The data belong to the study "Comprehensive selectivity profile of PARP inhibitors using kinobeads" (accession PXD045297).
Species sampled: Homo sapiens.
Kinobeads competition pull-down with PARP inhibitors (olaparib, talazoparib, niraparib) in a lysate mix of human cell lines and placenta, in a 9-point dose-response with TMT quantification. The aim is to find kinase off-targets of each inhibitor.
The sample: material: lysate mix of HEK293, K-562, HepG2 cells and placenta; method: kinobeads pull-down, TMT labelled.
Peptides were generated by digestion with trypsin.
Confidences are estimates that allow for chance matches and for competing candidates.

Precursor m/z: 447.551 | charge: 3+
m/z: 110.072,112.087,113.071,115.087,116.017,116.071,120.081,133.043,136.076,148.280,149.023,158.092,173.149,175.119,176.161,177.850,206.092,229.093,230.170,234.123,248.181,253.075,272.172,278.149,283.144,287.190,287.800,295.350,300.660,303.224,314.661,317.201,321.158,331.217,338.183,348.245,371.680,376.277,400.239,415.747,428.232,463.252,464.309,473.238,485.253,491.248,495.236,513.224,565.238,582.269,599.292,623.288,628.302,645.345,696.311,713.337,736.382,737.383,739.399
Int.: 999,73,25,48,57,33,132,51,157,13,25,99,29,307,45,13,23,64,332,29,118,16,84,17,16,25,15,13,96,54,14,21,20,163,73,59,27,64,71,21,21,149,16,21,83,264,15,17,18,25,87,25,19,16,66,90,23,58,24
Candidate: [+229.1629]-TC[+57.0215]HNNFYR (prob. 99%)
Mods: a TMT 6/10/11-plex tag on the N-terminus and carbamidomethylation on C2
Chemical formula: C55[13C]4H86N17[15N]O16S
Calculated monoisotopic mass: 1339.6294 Da
Matched intensity: 74%
Bonds covered: 7 of 7
Neutral mass: 1339.631 Da
Stretches of unproven order: none
Fragment matches: [(175.119, "y1"), (338.183, "y2"), (485.253, "y3"), (599.292, "y4"), (713.337, "y5"), (331.217, "b1"), (491.248, "b2"), (628.302, "b3"), (314.661, "b3^2"), (371.680, "b4^2"), (158.092, "y1-17"), (321.158, "y2-17"), (582.269, "y4-17"), (696.311, "y5-17"), (473.238, "b2-18"), (303.224, "a1"), (463.252, "a2"), (229.093, "int(NN)"), (513.224, "int(HNNF)"), (110.072, "immonium H"), (112.087, "immonium R-17"), (120.081, "immonium F"), (133.043, "immonium C(cam)"), (136.076, "immonium Y"), (230.170, "tag ion")]